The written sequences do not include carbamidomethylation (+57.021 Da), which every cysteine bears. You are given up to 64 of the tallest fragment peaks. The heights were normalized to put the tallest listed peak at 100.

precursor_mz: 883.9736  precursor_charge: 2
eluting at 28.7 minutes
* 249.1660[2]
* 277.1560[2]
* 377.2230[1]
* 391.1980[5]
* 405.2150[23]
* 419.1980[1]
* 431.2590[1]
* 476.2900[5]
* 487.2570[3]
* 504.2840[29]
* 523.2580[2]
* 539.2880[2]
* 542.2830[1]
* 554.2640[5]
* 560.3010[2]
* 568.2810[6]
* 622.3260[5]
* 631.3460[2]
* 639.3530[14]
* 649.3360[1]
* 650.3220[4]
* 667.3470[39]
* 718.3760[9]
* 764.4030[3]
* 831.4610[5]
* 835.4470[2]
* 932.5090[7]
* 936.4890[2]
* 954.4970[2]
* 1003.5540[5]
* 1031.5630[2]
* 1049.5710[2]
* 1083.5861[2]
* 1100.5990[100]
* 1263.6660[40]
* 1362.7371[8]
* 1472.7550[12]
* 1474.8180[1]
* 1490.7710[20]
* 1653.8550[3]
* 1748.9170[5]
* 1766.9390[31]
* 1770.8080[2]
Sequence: LYQVYPATISAENVAK (confident, 99%)
Modifications: none
Precursor error: +4.3 ppm
Protein: Eukaryotic translation initiation factor 3 subunit K (AM587_10009749, W2G8K8)
Taxon: Phytophthora nicotianae
Neutral mass: 1765.933 Da
Stretches of unproven order: N13-K16
Ion assignments: b2 at 277.1560 | a3 at 377.2230 | int. YQV at 391.1980 | b3 at 405.2150 | y4 at 431.2590 | a4 at 476.2900 | b4-NH3 at 487.2570 | b4 at 504.2840 | int. YQVY at 554.2640 | y5 at 560.3010 | y6 at 631.3460 | a5 at 639.3530 | b5-H2O at 649.3360 | b5-NH3 at 650.3220 | b5 at 667.3470 | y7 at 718.3760 | b6 at 764.4030 | y8 at 831.4610 | b7 at 835.4470 | y9 at 932.5090 | b8 at 936.4890 | y10 at 1003.5540 | b9-H2O at 1031.5630 | b9 at 1049.5710 | y11 at 1100.5990 | y12 at 1263.6660 | y13 at 1362.7371 | y15 at 1653.8550 | prec at 1766.9390

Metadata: Species: Phytophthora nicotianae. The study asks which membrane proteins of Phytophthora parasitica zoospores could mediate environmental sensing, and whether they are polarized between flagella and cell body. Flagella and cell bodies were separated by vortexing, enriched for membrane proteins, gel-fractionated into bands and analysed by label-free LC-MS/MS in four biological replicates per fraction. Enzymatic digestion was performed using trypsin. Mass spectrometer: timsTOF Pro.